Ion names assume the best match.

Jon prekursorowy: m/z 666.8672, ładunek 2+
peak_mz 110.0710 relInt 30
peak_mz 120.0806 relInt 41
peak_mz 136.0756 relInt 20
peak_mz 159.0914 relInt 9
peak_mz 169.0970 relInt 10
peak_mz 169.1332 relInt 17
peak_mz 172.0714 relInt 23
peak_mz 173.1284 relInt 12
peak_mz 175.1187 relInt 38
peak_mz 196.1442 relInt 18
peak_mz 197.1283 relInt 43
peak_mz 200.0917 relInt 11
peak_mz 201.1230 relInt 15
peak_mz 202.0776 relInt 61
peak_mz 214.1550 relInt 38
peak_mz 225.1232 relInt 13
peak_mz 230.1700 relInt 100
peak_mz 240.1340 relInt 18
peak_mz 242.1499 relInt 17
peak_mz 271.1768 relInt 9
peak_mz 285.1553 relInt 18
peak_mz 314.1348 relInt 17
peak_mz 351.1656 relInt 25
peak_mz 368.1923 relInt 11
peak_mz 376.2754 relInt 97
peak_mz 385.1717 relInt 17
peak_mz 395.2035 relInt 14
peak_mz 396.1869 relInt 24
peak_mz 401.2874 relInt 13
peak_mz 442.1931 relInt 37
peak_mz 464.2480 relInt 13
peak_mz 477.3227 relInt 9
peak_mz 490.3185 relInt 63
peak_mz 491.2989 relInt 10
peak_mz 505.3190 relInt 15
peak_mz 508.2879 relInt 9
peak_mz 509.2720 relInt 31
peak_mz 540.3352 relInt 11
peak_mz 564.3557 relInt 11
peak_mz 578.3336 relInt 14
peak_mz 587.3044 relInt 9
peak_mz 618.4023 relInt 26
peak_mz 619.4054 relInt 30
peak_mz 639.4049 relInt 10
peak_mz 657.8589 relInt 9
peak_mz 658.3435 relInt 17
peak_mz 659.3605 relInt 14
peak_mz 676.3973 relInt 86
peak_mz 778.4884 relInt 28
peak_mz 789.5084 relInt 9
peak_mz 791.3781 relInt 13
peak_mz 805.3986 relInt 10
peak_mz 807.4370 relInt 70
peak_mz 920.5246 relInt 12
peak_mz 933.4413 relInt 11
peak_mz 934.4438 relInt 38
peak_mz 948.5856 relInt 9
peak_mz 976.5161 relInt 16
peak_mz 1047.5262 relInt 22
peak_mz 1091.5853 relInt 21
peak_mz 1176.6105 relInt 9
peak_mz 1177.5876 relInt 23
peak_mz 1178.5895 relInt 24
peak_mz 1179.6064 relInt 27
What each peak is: 230.1700 = intact tag; 376.2754 = y1; 676.3973 = y3; 807.4370 = y4; 490.3185 = y2; 214.1550 = a2; 509.2720 = b5-NH3; 396.1869 = b4-NH3; 1091.5853 = y7; 285.1553 = int. LGN; 242.1499 = b2; 395.2035 = b4-H2O; 225.1232 = b2-NH3; 920.5246 = y5; 508.2879 = b5-H2O; 271.1768 = a3; 159.0914 = imm W; 657.8589 = precursor-H2O^2+
Proposed sequence: QLGNIMWNK(+229.16) (99%)
PTMs: a TMT 6/10/11-plex tag on K9
Monoisotopic mass: 1331.7223 Da
Bond coverage: 6 of 8
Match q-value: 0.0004
Order not shown by the fragments: Q1-L2, G3-N4

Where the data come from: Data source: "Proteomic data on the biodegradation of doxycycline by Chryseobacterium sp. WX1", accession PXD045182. The sample was prepared from Chryseobacterium sp. P567. Recorded for this sample: strain: WX1; material: cells; time: 24 h; medium: doxycycline degradation medium. Protein digestion was performed with trypsin. Spectra were acquired by HCD fragmentation; the instrument was Orbitrap Exploris 480.